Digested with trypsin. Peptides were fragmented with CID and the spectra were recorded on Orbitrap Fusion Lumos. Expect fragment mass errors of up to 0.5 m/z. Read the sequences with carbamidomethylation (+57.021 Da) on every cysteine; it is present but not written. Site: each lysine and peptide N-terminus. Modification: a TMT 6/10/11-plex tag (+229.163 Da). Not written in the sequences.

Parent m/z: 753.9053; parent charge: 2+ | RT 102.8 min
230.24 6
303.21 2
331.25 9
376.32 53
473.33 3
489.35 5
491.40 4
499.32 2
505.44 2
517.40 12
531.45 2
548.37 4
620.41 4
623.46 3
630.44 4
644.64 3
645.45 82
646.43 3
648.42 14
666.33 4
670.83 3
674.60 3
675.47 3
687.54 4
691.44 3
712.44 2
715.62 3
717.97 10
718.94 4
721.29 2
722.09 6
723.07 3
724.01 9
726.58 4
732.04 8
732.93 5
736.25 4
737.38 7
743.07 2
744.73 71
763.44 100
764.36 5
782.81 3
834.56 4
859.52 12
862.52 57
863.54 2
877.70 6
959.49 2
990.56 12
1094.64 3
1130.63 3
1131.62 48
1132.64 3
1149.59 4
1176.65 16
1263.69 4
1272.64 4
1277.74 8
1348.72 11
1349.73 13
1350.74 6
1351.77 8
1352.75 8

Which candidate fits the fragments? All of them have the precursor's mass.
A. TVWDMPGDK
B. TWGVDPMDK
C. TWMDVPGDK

C, TWMDVPGDK.

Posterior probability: 0.99
Fragment matches: 303.21 [a1], 331.25 [b1], 376.32 [y1], 473.33 [y2-H2O], 489.35 [a2], 491.40 [y2], 499.32 [b2-H2O], 517.40 [b2], 531.45 [y3-NH3], 548.37 [y3], 620.41 [a3], 630.44 [b3-H2O], 645.45 [y4], 646.43 [y4 13C], 648.42 [b3], 726.58 [y5-H2O], 744.73 [parent-H2O^2], 763.44 [b4], 764.36 [b4 13C], 834.56 [a5], 859.52 [y6], 862.52 [b5], 863.54 [b5 13C], 959.49 [b6], 990.56 [y7], 1131.62 [b8], 1132.64 [b8 13C], 1176.65 [y8]